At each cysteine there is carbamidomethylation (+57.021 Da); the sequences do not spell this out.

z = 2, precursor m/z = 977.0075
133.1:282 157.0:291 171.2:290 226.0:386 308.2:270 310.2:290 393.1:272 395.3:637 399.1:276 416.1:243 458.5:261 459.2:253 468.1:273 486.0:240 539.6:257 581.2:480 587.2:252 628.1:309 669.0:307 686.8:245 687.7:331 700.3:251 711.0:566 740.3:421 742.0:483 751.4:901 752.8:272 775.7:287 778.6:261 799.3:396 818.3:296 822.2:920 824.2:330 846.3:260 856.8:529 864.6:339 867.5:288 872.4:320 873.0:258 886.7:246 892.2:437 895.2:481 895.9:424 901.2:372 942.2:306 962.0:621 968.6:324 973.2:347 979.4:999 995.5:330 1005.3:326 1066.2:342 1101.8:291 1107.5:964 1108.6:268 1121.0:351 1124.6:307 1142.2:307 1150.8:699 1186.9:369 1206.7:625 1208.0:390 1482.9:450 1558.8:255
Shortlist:
#1 AVANDYIVKDIGLADYGR | very strong, 99%
Modifications: none; Explained intensity: 34%; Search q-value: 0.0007; Protein match: Adenosylhomocysteinase (ahcY, A9VYP7); Residues: 2-19; Species: Methylorubrum extorquens; Measured neutral mass: 1952.000 Da; Stretches of unproven order: A1-V2, N4-D5, Y6-I7, G12-L13, A14-D15, Y16-R18
Peak labels: y3 = 395.3 | y5 = 581.2 | y7 = 751.4 | y8 = 864.6 | y9 = 979.4 | y10 = 1107.5 | y11 = 1206.7 | y13 = 1482.9 | y13^2 = 742.0 | y15^2 = 856.8 | y16^2 = 892.2 | b2 = 171.2 | b8 = 846.3 | b15 = 1558.8 | y1-H2O = 157.0 | a8 = 818.3 | y10 isotope = 1108.6

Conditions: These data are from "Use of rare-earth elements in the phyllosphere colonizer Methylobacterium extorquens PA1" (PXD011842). Sample organism: Methylorubrum extorquens PA1. Sample conditions: strain: PA1; material: bacterial cells. The protease here was trypsin. The instrument was Orbitrap Fusion, and the fragmentation method was HCD. MS2 resolution: low (0.5 m/z tolerance).